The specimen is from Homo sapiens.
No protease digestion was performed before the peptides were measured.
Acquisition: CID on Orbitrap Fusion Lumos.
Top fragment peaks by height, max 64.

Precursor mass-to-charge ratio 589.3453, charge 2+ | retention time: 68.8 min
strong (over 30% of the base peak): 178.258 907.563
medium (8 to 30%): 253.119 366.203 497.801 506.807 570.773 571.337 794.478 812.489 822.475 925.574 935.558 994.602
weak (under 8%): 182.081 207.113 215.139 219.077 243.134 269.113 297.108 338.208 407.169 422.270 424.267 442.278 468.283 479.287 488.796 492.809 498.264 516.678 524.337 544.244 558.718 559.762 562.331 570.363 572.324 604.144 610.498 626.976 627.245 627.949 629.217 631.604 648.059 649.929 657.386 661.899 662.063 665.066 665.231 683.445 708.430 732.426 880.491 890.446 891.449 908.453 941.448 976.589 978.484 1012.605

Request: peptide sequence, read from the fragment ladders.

Precursor: m/z 589.3453; charge: 2+; neutral mass: 1176.676 Da.

From a start of water plus a proton (19.018), the y ions read from the C-terminal end:
y2 253.119: +234.101 = tentatively A + Y, or F + S, or H + P, order unknown
y3 366.203: +113.084 = L/I
y4 479.287: +113.084 = L/I
y6 708.430: +229.143 = tentatively K + T, order unknown
y7 822.475: +114.045 = N
y8 935.558: +113.083 = L/I
Step from the last y ion to MH+: 242.13 = tentatively E + L/I, or K + N, order unknown

Beginning at a proton (1.007), read the b ions from the N-terminus:
b2 243.134: +242.127 = tentatively E + L/I, or K + N, order unknown
b(n) 812.489: +569.355 = a gap that this step does not resolve
b(n) 925.574: +113.085 = L/I
b(n) 1012.605: +87.031 = S
Delta mass, final b ion to full peptide (MH+ minus water): 147.07 = F

That gives <242.127>LN<229.143>LLSF; these steps do not settle the rest. L is written for L/I.

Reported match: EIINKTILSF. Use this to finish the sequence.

Gap 242.127 -> EI (242.127)
Gap 229.143 -> KT (229.143)
Total: 1176.675 Da calculated, 1176.676 Da from the precursor.

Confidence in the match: very strong, 99%
Fragment matches: b_8-H2O 907.563, y_2 253.119, b_8 925.574, b_7-H2O 794.478, y_7 822.475, y_8 935.558, b_9-H2O²⁺ 497.801, b_9-H2O 994.602, y_3 366.203, b_7 812.489, b_9²⁺ 506.807, y_8²⁺ 468.283, b_9 1012.605, y_6 708.430, y_4 479.287, b_2 243.134, a_2 215.139, b_3-H2O 338.208